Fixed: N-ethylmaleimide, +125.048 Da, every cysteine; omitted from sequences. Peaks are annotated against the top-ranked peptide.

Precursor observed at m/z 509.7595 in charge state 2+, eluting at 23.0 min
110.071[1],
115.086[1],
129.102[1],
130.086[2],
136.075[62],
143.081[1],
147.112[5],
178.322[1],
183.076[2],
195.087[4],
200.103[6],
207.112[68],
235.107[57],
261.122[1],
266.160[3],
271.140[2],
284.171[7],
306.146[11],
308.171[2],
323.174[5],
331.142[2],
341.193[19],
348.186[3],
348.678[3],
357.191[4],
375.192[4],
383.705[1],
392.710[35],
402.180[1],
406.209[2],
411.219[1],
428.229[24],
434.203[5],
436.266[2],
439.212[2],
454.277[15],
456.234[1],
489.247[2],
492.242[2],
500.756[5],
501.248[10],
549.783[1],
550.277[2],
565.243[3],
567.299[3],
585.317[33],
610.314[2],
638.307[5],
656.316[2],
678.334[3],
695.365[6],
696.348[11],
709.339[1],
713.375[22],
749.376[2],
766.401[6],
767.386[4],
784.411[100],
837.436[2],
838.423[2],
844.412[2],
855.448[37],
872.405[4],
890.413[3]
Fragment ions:
- 147.11: y1 +K
- 284.17: y2 +H
- 341.19: y3 +G
- 454.28: y4 +I
- 585.32: y5 +M
- 713.38: y6 +Q
- 357.19: y6^2
- 784.41: y7 +A
- 392.71: y7^2
- 855.45: y8 +A
- 428.23: y8^2
- 235.11: b2 +YA
- 306.15: b3 +A
- 434.20: b4 +Q
- 565.24: b5 +M
- 678.33: b6 +I
- 872.41: b8 +GH
- 129.10: y1-H2O
- 130.09: y1-NH3
- 266.16: y2-H2O
- 436.27: y4-H2O
- 696.35: y6-NH3
- 348.68: y6-NH3^2
- 767.39: y7-NH3
- 838.42: y8-NH3
- 207.11: a2
- 406.21: a4
- 844.41: a8
- 500.76: p-H2O^2
- 501.25: p-NH3^2
- 115.09: int. AA-CO
- 143.08: int. AA
- 195.09: int. GH
- 200.10: int. AQ
- 271.14: int. AAQ
- 308.17: int. IGH
- 331.14: int. AQM
- 402.18: int. AAQM
- 439.21: int. MIGH
- 110.07: Imm-H
- 136.08: Imm-Y
ID: YAAQMIGHK
Confidence in the match: secure
Chemical formula: C45H71N13O12S | Measured neutral mass: 1017.504 Da | Order not fixed by the main ion series: none

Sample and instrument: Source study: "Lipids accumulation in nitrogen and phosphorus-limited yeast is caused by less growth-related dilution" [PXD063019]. The study covers Yarrowia lipolytica and Rhodotorula toruloides. Conditions of this sample: strain: IFO0880; material: cells; method: label-free data-dependent acquisition, Orbitrap Fusion Lumos. The digesting enzyme was trypsin. The peptide ions were fragmented by HCD.